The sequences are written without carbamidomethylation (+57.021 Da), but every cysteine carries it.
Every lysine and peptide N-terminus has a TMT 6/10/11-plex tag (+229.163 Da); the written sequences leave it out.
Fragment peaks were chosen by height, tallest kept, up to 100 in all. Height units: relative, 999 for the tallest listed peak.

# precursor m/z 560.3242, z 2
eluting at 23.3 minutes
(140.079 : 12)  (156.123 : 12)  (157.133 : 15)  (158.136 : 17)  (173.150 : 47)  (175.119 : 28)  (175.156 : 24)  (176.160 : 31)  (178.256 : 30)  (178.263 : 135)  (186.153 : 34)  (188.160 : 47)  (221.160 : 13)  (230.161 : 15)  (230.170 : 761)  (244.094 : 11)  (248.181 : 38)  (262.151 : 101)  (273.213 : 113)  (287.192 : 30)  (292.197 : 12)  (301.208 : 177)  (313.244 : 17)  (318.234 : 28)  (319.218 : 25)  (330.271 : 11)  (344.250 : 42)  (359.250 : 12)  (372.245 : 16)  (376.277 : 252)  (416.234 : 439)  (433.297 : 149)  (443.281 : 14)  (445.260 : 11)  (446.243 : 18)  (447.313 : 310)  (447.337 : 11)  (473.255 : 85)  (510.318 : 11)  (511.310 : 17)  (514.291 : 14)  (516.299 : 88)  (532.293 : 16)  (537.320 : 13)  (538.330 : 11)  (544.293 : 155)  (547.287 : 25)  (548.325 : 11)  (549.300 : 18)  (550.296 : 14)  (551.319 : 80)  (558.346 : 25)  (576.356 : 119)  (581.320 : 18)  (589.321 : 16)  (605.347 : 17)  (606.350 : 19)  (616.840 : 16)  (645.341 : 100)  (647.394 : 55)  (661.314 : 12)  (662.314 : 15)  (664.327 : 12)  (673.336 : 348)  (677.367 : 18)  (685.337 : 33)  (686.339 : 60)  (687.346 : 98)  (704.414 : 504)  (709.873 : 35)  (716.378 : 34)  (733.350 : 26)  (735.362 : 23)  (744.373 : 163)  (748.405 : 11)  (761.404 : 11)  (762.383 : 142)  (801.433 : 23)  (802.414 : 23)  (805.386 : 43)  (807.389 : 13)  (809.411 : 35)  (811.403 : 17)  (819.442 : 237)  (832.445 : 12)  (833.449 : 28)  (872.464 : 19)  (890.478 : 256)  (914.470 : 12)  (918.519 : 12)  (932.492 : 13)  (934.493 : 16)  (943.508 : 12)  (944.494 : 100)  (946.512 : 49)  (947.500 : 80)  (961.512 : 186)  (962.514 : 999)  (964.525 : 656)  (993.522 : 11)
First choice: AAAEDGK
Match probability: 0.90
Molecular formula: C42[13C]8H84N10[15N]2O16
Calculated mass: 1118.6337 Da
Error: +0.1 ppm
Matched intensity: 27%
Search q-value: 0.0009
Measured neutral mass: 1118.634 Da
Residues the ladder does not order: none
Labelled peaks:
376.277  y1
433.297  y2
548.325  y3
677.367  y4
748.405  y5
819.442  y6
301.208  b1
372.245  b2
443.281  b3
687.346  b5
744.373  b6
359.250  y1-NH3
801.433  y6-H2O
802.414  y6-NH3
273.213  a1
344.250  a2
716.378  a6
551.319  precursor-H2O(2+)
230.170  intact tag
Apparently also in the isolation window: ADGAEAK/2 at m/z 560.32, with b2 416.234, y2 447.313, b3 473.255, b4 544.293, y3 576.356, y4 647.394, b5 673.336, y5 704.414

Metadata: The sample derives from Cricetulus griseus. Conditions of this sample: tmt channels: CHO-K1-IgG cells, CHL-YN-IgG cells, lung tissue (triplicates); fraction: 23. Proteolysis was carried out with trypsin. Instrument: Orbitrap Fusion Lumos (fragmentation by HCD).